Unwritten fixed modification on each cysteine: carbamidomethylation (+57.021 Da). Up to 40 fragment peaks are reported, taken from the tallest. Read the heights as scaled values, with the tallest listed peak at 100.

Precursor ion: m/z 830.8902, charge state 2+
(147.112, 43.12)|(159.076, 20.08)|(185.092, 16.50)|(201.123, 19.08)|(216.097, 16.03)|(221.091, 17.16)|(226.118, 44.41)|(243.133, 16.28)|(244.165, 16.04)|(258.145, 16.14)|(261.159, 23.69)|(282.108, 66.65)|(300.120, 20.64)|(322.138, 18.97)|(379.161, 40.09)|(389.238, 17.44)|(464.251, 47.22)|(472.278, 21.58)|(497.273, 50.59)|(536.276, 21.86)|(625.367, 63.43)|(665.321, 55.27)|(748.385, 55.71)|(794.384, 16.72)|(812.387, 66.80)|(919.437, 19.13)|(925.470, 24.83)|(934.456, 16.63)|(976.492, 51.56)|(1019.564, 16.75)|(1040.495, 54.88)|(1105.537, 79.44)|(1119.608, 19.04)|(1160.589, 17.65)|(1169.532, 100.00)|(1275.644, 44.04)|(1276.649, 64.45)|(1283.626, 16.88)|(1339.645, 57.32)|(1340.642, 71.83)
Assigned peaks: [(147.112, "y1 +K"), (389.238, "y3 +IE"), (536.276, "y4 +M[Oxidation]"), (665.321, "y5 +E"), (812.387, "y6 +F"), (925.470, "y7 +L"), (1040.495, "y8 +D"), (1169.532, "y9 +E"), (1339.645, "y11 +GL"), (159.076, "b2 +TG"), (322.138, "b3 +Y"), (379.161, "b4 +G"), (258.145, "y2-H2O"), (472.278, "y4-CH4SO"), (748.385, "y6-CH4SO"), (794.384, "y6-H2O"), (976.492, "y8-CH4SO"), (1105.537, "y9-CH4SO"), (1275.644, "y11-CH4SO"), (1276.649, "y11-CH4SO isotope"), (1340.642, "y11 isotope")]
Ranked matches:
#1 TGYGLEDLFEM[Oxidation]IEK, probability 99%
Calculated monoisotopic mass: 1659.7702 Da
Precursor mass error: -2.6 ppm
Intensity explained: 64%
Backbone bonds with an ion: 11 of 13
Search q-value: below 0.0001
Organism: Bdellovibrio bacteriovorus
Order taken from the database: T1-G2, I12-E13

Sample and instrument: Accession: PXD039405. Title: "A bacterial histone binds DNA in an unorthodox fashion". Experimental condition: organism: Bdellovibrio bacteriovorus; material: cells; extract: whole cell extract; method: Q Exactive, HCD, 120 min gradient. Proteins were cut into peptides with trypsin. The data were collected using HCD fragmentation.